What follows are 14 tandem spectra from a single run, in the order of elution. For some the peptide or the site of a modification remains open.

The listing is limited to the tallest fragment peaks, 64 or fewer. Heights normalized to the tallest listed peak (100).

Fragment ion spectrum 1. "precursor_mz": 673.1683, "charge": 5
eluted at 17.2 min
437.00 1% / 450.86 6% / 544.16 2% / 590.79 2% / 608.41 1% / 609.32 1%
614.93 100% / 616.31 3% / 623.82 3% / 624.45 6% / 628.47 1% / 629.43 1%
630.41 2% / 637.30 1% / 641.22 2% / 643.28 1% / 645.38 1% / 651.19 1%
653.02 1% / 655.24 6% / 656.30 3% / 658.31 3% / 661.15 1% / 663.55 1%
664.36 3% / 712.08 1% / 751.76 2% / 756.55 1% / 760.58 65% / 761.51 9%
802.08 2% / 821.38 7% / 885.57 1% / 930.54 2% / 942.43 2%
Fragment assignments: y14++ = 760.58; y23+++ = 821.38; b5++ = 450.86; b14+++ = 614.93
What it could be:
#1 (tmt)-QRQEEPPPGPQRPDPPASAAAGPGNPK(tmt)R as its M+1 isotope, fairly confident, 90%
Formula: C139[13C]8H236N44[15N]2O44
Calculated monoisotopic mass: 3359.7853 Da
Bond coverage: 2 of 27

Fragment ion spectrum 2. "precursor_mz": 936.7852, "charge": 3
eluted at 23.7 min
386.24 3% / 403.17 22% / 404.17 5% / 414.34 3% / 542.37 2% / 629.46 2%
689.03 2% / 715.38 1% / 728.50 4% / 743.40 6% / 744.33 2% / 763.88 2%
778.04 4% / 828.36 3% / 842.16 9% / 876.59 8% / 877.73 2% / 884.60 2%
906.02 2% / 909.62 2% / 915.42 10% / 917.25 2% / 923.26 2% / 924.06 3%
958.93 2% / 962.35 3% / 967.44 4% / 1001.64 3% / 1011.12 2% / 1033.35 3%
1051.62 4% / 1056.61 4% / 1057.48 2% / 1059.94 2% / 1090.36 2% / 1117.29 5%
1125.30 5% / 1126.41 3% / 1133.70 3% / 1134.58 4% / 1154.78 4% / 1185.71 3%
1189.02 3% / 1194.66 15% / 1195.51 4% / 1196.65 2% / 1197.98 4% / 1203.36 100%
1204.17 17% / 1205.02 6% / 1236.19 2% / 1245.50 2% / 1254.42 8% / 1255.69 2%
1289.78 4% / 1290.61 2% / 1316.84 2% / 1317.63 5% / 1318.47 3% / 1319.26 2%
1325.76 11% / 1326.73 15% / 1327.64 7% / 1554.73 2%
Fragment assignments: y2 = 403.17; y8 = 962.35; y14++ = 876.59; y19++ = 1133.70; b2 = 414.34; b5 = 743.40; b8 = 1056.61; b11++ = 728.50; b12 = 1554.73; b12++ = 778.04; b13++ = 842.16; b18++ = 1117.29; b20++ = 1203.36; b14-NH3++ = 915.42; b16-H2O++ = 1001.64; b9-H2O or b20-NH3++ = 1194.66; y2 isotope = 404.17; b5 isotope = 744.33; b8 isotope = 1057.48
What it could be:
#1 (tmt)-ALQSNPSERENVQYSSVNGDC(nem)R as its M+1 isotope, tentative, 60%
#2 (tmt)-ALQSNPSERENVQ(deam)YSSVNGDC(nem)R, doubtful, 20%
#3 (tmt)-ALQSNPSERENVQYSSVN(deam)GDC(nem)R, doubtful, 10%
A deamidated peptide is hard to tell from a heavier isotope of the unmodified one.

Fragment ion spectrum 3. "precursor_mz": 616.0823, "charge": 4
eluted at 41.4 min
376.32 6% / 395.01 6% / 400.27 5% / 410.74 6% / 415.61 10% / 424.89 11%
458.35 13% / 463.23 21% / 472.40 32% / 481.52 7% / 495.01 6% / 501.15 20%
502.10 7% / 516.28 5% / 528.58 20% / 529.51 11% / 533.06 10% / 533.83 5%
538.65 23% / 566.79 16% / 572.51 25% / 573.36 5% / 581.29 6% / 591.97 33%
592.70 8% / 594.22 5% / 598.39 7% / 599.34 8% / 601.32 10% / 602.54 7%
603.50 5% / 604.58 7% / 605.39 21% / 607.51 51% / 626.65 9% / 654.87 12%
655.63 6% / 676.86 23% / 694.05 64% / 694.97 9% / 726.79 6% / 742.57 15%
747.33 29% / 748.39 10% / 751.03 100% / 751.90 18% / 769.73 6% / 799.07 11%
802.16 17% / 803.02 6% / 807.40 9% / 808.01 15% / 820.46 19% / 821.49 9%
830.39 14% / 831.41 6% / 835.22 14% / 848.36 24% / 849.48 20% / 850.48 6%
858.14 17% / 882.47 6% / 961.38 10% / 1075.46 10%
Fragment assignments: y5 = 581.29; y8 = 820.46; y8++ = 410.74; y11++ = 591.97; y13++ = 694.05; y14++ = 751.03; y15++ = 807.40; y16++ = 858.14; y16+++ = 572.51; b2 = 400.27; b5 = 747.33; b6 = 848.36; b7 = 961.38; b8 = 1075.46; b4-NH3 = 599.34; b6-H2O = 830.39; b3 or y14+++ = 501.15; b5 isotope = 748.39
What it could be:
#1 (tmt)-AVTN(deam)MTLNFGPQHPAAHGVLR, fairly confident, 85%
Formula: C106[13C]4H174N31[15N]O30S
Calculated monoisotopic mass: 2460.2899 Da
Mass error: +4.1 ppm
Bond coverage: 8 of 20

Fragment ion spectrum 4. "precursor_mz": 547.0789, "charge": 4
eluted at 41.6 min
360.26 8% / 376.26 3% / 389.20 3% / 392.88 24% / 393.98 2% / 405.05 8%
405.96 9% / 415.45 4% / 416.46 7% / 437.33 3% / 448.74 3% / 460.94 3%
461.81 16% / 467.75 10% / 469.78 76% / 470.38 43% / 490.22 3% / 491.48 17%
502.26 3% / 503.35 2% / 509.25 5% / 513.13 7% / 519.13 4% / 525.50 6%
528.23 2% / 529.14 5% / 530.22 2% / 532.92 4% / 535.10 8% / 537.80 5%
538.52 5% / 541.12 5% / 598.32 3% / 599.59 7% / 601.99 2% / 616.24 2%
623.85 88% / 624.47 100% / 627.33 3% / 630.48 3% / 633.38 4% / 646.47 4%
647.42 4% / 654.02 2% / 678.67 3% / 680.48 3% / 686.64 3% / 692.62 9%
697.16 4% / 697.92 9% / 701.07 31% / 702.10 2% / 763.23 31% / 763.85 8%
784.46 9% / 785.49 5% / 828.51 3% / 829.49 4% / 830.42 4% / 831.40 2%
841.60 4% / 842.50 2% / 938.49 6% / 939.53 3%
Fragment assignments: y3 = 389.20; y4 = 502.26; y5 = 630.48; y7 = 784.46; y7++ = 392.88; y8 = 841.60; y9 = 938.49; y9++ = 469.78; b7++ = 491.48; b10++ = 623.85; b12++ = 701.07; y7 isotope = 785.49; y8 isotope = 842.50; y9 isotope = 939.53
What it could be:
#1 (tmt)-LQSRPAVPPAPGPGQLTLR as its M+1 isotope, fairly confident, 90%
Formula: C95[13C]4H167N28[15N]O26
Calculated monoisotopic mass: 2183.2742 Da
Bond coverage: 7 of 18

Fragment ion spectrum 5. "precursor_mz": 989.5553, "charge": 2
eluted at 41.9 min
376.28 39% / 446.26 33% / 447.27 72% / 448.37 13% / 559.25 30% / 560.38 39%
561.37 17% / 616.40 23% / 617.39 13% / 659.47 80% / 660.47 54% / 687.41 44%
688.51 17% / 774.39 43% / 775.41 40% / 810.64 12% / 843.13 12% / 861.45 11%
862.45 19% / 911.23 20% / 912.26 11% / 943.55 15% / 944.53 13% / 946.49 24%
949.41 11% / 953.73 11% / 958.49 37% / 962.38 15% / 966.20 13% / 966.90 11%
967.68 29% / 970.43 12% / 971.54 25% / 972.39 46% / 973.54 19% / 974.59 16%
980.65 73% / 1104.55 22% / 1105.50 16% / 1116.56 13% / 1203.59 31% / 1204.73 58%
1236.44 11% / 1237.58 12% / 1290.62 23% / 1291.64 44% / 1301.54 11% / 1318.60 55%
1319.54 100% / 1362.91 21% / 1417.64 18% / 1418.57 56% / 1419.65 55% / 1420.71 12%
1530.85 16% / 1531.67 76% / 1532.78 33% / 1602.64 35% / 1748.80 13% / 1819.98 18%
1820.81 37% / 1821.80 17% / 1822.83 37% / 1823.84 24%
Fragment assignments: y1 = 376.28; y2 = 447.27; y3 = 560.38; y4 = 659.47; y8 = 1116.56; y10 = 1290.62; y12 = 1418.57; y13 = 1531.67; b2 = 446.26; b3 = 559.25; b4 = 616.40; b5 = 687.41; b7 = 861.45; b9 = 1104.55; b11 = 1318.60; b12 = 1417.64; b13 = 1530.85; b11-NH3 = 1301.54; b6 or y5 = 774.39; y9 or b10 = 1203.59; y2 isotope = 448.37; y3 isotope = 561.37; b5 isotope = 688.51; b9 isotope = 1105.50; y12 isotope = 1419.65; y13 isotope = 1532.78
What it could be:
#1 (tmt)-SELGASSENVDVIAK(tmt) as its M+1 isotope, confident, 98%
Formula: C79[13C]8H147N19[15N]2O30
Calculated monoisotopic mass: 1976.0832 Da
Bond coverage: 10 of 14

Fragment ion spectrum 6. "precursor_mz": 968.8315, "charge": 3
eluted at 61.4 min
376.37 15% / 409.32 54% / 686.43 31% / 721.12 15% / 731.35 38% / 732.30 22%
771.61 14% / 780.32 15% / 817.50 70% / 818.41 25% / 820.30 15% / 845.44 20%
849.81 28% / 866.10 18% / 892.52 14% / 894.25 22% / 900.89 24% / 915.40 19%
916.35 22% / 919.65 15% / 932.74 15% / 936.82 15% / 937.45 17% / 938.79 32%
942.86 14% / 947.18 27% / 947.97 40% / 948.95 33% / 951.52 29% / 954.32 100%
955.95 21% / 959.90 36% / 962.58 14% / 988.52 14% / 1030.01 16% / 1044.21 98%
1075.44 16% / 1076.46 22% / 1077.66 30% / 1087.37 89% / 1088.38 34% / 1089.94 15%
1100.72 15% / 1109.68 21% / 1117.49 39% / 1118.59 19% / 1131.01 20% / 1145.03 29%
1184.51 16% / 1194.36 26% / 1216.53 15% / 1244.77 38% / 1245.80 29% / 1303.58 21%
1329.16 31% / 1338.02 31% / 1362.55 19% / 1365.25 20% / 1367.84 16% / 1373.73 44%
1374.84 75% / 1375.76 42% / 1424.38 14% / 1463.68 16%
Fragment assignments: y1 = 376.37; y4 = 686.43; y5 = 817.50; y5++ = 409.32; y8 = 1117.49; y9 = 1303.58; y10++ = 721.12; y11++ = 771.61; y16++ = 1087.37; y17++ = 1145.03; y18++ = 1194.36; y19++ = 1244.77; b4 = 731.35; b6 = 988.52; b9 = 1362.55; b10 = 1463.68; b12++ = 894.25; b15++ = 1044.21; b16++ = 1109.68; prec-H2O+++ = 962.58; y5 isotope = 818.41; y8 isotope = 1118.59
What it could be:
#1 (tmt)-WTVDEQVQFTHWNADMPGRK(tmt) as its M+1 isotope, confident, 98%
Formula: C125[13C]8H197N33[15N]2O36S
Calculated monoisotopic mass: 2902.4590 Da
Bond coverage: 12 of 19

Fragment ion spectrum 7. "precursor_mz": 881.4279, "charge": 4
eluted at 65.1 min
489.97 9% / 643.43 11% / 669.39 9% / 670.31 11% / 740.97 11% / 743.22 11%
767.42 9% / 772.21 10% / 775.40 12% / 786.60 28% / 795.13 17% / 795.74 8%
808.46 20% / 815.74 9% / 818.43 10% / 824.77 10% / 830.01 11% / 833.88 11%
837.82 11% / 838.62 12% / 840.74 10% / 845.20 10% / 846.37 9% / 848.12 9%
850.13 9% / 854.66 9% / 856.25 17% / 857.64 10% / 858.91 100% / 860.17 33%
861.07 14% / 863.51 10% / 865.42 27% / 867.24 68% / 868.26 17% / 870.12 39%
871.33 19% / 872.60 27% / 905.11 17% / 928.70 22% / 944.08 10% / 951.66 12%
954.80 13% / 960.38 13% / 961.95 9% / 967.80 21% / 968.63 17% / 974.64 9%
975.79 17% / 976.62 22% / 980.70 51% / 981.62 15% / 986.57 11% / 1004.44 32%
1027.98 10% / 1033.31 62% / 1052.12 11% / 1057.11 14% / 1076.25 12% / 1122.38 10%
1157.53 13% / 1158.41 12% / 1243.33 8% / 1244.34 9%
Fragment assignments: -
What it could be: no confident match

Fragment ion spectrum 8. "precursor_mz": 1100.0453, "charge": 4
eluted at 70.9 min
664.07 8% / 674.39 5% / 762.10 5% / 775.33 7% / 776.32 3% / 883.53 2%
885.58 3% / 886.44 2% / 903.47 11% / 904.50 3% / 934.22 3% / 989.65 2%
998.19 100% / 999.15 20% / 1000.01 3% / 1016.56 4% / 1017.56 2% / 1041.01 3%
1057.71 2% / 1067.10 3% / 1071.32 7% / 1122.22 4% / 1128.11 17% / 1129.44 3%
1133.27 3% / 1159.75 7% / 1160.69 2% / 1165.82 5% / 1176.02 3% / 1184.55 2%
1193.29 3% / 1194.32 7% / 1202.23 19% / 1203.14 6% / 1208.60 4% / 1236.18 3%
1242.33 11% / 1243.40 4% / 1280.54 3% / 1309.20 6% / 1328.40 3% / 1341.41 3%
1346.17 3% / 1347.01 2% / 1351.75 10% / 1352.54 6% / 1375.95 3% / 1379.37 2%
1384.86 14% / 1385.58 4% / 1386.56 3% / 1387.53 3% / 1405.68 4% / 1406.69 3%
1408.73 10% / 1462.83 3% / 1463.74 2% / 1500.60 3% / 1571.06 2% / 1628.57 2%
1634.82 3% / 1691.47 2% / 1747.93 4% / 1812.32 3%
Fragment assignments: y7 = 674.39; y8 = 775.33; y9 = 903.47; y10 = 1016.56; y22++ = 1202.23; b7++ = 664.07; b13++ = 998.19; b21++ = 1462.83; b24++ = 1634.82; b25++ = 1691.47; b17-H3PO4++ = 1194.32; y8 isotope = 776.32; y9 isotope = 904.50; y10 isotope = 1017.56
What it could be:
#1 (tmt)-ETPSC(nem)PK(tmt)PVQDTQPPES(ph)PVENSEQLLQTNSGAVAR, leaning, 75%
#2 (tmt)-ETPSC(nem)PK(tmt)PVQDTQPPESPVENS(ph)EQLLQTNSGAVAR, doubtful, 5%
The doubt is over which residue is modified.

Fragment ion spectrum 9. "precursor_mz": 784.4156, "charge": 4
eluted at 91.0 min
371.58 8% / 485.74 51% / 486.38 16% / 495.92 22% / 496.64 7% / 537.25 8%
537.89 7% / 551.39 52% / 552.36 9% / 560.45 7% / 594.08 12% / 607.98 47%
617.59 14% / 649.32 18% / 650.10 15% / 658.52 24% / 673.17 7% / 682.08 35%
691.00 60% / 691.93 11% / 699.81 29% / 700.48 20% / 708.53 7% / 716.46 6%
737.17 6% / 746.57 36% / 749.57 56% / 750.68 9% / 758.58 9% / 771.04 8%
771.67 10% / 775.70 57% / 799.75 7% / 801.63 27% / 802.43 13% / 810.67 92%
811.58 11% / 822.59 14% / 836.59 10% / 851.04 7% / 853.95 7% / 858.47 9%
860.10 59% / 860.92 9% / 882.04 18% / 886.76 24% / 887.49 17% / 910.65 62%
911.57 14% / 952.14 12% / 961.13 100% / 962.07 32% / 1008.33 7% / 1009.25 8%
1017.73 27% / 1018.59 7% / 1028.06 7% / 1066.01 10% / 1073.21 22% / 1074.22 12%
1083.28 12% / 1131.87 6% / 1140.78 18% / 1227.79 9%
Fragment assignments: y22+++ = 882.04; b6++ = 485.74; b7++ = 551.39; b8++ = 607.98; b9++ = 658.52; b11++ = 758.58; b12++ = 822.59; b19++ = 1227.79; b16++ or y18-H2O++ = 1073.21
What it could be:
#1 (tmt)-IFHDLDMLTTVQEENEPVIYNRAR as its M+2 isotope, fairly confident, 85%
Formula: C135[13C]4H219N36[15N]O43S
Calculated monoisotopic mass: 3131.5913 Da
Bond coverage: 8 of 23

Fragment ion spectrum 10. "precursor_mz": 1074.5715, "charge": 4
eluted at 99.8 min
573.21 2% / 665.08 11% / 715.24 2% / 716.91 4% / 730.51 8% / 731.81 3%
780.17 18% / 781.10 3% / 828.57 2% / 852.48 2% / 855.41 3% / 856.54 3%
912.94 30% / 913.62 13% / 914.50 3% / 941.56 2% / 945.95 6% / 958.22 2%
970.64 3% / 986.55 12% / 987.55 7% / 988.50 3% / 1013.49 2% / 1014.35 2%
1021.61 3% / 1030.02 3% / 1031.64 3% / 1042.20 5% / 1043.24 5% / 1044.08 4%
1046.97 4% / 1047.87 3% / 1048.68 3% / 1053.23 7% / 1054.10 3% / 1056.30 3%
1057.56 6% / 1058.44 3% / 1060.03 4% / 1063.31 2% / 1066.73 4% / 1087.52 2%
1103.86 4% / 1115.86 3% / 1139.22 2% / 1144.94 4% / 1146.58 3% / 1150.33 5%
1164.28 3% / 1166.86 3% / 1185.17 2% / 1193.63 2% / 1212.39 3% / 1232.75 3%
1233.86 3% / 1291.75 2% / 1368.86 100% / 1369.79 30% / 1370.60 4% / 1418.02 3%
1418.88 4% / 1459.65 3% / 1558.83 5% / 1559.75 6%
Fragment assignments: y5 = 1057.56; y9 = 1559.75; y19++ = 1193.63; y21++ = 1291.75; y23++ = 1368.86; y23+++ = 912.94; b6 = 855.41; b7 = 986.55; b11++ = 665.08; b12 = 1459.65; b12++ = 730.51; b13 = 1558.83; b13++ or y9++ = 780.17; b7 isotope = 987.55; y5 isotope = 1058.44
What it could be:
#1 (tmt)-IQDVGLMPMGGMVPGPVSAAAPASEAAEEEDVPK(tmt)QK(tmt) as its M+1 isotope, fairly confident, 90%
Formula: C178[13C]12H312N43[15N]3O59S3
Calculated monoisotopic mass: 4293.2304 Da
Bond coverage: 9 of 35

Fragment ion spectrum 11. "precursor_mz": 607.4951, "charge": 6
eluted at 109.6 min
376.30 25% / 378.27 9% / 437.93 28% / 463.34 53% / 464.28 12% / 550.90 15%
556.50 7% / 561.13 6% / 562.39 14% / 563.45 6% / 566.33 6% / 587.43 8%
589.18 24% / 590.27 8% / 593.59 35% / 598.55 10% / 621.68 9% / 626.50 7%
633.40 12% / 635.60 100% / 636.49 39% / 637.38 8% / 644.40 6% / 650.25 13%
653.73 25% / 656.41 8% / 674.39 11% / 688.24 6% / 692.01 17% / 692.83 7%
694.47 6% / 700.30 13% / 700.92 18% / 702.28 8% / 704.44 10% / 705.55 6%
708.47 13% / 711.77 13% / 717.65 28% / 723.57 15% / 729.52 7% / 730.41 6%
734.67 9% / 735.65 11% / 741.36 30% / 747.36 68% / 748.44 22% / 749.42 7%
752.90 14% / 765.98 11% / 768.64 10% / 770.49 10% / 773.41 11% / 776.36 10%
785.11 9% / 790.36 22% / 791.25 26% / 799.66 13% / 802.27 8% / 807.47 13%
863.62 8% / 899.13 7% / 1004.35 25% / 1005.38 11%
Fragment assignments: y1 = 376.30; y2 = 463.34; y3 = 562.39; y4 = 633.40; y5 = 704.44; y10++ = 635.60; b3 = 587.43; b4 = 674.39; b5 = 773.41; b12++ = 863.62; b13++ = 899.13; b4-H2O = 656.41; y2 isotope = 464.28; y3 isotope = 563.45
What it could be:
#1 (tmt)-EVESVTPEHC(nem)IFASNTSALPINQIAAVSK(tmt) as its M+1 isotope, confident, 98%
Formula: C155[13C]8H262N38[15N]2O51S
Calculated monoisotopic mass: 3637.9067 Da
Bond coverage: 11 of 28

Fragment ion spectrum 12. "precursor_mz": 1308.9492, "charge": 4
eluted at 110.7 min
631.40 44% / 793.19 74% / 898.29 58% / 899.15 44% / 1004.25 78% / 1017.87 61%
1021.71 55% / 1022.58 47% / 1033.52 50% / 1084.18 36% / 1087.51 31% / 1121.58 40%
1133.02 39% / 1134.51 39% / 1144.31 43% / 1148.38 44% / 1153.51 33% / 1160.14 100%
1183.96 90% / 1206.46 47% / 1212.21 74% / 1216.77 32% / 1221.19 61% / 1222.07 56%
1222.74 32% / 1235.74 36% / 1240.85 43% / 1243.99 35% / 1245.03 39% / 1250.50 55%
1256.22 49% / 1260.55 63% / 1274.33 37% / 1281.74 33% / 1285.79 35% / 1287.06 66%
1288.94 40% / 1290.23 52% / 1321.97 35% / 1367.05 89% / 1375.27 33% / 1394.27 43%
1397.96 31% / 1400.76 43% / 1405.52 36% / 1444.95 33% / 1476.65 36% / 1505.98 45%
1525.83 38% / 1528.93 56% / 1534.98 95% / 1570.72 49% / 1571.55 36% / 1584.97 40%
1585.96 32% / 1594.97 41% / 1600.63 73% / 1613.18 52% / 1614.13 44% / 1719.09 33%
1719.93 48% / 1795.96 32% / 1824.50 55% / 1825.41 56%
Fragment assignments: y4 = 631.40; y7 = 1033.52; y8 = 1134.51; y9 = 1281.74; y12 = 1570.72; y26++ = 1613.18; y28++ = 1719.09; b10 = 1584.97; b10++ = 793.19; b12++ = 898.29; b14++ = 1004.25; b22++ = 1525.83; y12 isotope = 1571.55; b10 isotope = 1585.96
What it could be:
#1 (tmt)-LLEK(tmt)NEGITQPLPDSPK(tmt)PMGTDQAIDALSSDFTC(nem)SSPTGK(tmt) as its M+2 isotope, leaning, 70%
#2 (tmt)-LLEK(tmt)N(deam)EGITQPLPDSPK(tmt)PMGTDQAIDALSSDFTC(nem)SSPTGK(tmt) as its M+1 isotope, doubtful, 15%
A deamidated peptide is hard to tell from a heavier isotope of the unmodified one.

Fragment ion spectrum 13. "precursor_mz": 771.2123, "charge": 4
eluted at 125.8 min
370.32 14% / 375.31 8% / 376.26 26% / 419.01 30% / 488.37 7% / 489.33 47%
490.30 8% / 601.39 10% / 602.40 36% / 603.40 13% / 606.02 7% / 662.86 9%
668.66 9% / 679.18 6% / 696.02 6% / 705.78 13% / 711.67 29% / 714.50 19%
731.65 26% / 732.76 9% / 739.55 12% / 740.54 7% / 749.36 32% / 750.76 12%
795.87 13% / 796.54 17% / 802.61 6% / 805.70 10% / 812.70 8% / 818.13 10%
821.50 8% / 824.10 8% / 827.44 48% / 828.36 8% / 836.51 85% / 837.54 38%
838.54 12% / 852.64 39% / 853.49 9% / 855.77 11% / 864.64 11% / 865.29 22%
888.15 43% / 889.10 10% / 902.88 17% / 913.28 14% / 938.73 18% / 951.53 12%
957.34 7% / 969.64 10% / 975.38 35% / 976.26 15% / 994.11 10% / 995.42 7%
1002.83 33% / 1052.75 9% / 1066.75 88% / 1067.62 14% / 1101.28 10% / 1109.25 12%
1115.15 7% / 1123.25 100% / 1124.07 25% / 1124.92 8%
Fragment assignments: y1 = 376.26; y2 = 489.33; y3 = 602.40; y4 = 739.55; y4++ = 370.32; y5 = 836.51; y5++ = 419.01; b4 = 601.39; b5 = 714.50; b9++ = 731.65; b10++ = 795.87; b11++ = 852.64; b12++ = 888.15; b13++ = 938.73; b14++ = 1002.83; b15++ = 1066.75; b16++ = 1123.25; b18+++ or y17+++ = 827.44; y2 isotope = 490.30; y3 isotope = 603.40; y4 isotope = 740.54; y5 isotope = 837.54
What it could be:
#1 (tmt)-GSLNINEFK(tmt)ELATQQLPHLLK(tmt) as its M+1 isotope, confident, 99%
Formula: C132[13C]12H237N32[15N]3O38
Calculated monoisotopic mass: 3079.8002 Da
Bond coverage: 14 of 20

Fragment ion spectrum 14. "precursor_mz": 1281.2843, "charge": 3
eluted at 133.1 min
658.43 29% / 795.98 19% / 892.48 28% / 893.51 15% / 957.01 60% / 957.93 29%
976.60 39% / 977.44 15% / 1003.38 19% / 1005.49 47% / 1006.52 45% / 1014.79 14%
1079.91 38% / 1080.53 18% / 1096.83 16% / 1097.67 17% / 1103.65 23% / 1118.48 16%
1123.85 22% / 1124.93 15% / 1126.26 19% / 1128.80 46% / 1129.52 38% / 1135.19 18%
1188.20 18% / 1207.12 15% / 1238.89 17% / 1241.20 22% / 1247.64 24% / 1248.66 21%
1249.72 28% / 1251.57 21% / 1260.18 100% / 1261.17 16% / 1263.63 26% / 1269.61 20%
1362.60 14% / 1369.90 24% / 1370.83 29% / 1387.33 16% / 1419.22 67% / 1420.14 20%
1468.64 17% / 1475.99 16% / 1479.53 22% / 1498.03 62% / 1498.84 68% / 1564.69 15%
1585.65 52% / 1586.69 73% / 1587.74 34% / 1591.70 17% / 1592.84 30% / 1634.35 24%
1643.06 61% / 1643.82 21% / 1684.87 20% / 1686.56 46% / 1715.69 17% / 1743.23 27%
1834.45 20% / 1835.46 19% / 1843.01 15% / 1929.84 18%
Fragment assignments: y9 = 1003.38; y10 = 1118.48; y11 = 1247.64; y14 = 1585.65; y19++ = 1126.26; b4 = 658.43; b6 = 892.48; b7 = 1005.49; b11++ = 795.98; b18++ = 1241.20; b20++ = 1362.60; b16++ or y28+++ = 1128.80; b6 isotope = 893.51; y11 isotope = 1248.66
What it could be:
#1 (tmt)-DIAEPHIPC(nem)LM(ox)PEYFEPQIEDVSEAALEER as its M+1 isotope, leaning, 65%
#2 (tmt)-DIAEPHIPC(nem)LM(ox)PEYFEPQ(deam)IEDVSEAALEER, doubtful, 20%
#3 (tmt)-DIAEPHIP(ox)C(nem)LMPEYFEPQIEDVSEAALEER as its M+1 isotope, doubtful, 5%

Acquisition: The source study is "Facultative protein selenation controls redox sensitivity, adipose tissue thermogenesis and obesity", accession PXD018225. Sampled organism(s): Mus musculus. The study developed a mass spectrometric method to detect selenium incorporated into proteins in place of sulfur, focusing on thermogenic adipose tissue in mice. It examined facultative selenocysteine incorporation at cysteine sites such as UCP1 C253 and the effect of dietary selenium supplementation. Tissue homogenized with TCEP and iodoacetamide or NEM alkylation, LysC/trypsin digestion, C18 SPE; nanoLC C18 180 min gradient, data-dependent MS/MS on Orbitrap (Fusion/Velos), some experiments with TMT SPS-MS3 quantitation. Proteins were proteolysed with trypsin. Mass spectrometer: LTQ Orbitrap Velos. Fragmentation method: CID. Fragments were measured at unit resolution, so match them within 0.5 m/z.